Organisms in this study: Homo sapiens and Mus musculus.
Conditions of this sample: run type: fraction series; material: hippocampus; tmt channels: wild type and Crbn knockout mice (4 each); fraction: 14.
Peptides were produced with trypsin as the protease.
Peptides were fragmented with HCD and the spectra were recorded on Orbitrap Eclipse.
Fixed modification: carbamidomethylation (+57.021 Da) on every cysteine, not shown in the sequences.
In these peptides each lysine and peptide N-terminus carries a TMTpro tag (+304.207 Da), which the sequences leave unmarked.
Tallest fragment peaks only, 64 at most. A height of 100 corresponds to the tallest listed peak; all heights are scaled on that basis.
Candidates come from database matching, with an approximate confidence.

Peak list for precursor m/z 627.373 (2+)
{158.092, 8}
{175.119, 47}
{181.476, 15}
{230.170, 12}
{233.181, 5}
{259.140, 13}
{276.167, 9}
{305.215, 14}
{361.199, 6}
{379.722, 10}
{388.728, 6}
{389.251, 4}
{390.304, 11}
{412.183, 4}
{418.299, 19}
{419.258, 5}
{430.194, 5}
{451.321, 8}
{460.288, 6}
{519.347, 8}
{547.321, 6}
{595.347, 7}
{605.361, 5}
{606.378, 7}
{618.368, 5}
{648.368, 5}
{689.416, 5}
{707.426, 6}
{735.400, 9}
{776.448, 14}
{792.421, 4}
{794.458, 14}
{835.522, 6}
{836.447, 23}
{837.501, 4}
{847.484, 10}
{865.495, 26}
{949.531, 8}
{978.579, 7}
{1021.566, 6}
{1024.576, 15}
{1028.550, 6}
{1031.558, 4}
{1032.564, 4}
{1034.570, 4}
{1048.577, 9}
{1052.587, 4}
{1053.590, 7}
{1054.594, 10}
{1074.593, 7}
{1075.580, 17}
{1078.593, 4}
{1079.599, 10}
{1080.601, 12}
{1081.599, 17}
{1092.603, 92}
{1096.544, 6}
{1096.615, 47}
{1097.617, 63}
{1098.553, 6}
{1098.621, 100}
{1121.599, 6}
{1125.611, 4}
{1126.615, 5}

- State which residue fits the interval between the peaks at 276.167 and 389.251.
  The two peaks differ by 113.084; this matches leucine or isoleucine (L/I), residue mass 113.084.

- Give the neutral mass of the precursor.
  Multiplying (m/z − 1.00728) by 2 gives a neutral mass of 1252.731 Da.

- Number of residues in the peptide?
  9 residues.

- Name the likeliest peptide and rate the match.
  LTSTSAITR
Probability correct: 99%
Close rivals: n/a

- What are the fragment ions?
  158.092 [y1-NH3], 175.119 [y1], 259.140 [y2-NH3], 276.167 [y2], 305.215 [intact tag], 389.251 [y3], 390.304 [a1], 418.299 [b1], 460.288 [y4], 519.347 [b2], 547.321 [y5], 606.378 [b3], 618.368 [prec-H2O++], 648.368 [y6], 689.416 [b4-H2O], 707.426 [b4], 735.400 [y7], 776.448 [b5-H2O], 794.458 [b5], 836.447 [y8], 837.501 [a6], 847.484 [b6-H2O], 865.495 [b6], 978.579 [b7]

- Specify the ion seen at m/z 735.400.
  The peak at m/z 735.400 is assigned to y7, which represents the last 7 residues (STSAITR), charge 1+.

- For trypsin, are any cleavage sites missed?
  Count: 0.

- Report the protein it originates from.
  Phosphofurin acidic cluster sorting protein 1 (PACS1, Q6VY07, Homo sapiens), residues 318 to 326; number of other genes with the same peptide: 1.

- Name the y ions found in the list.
  y1, y2, y3, y4, y5, y6, y7 and y8.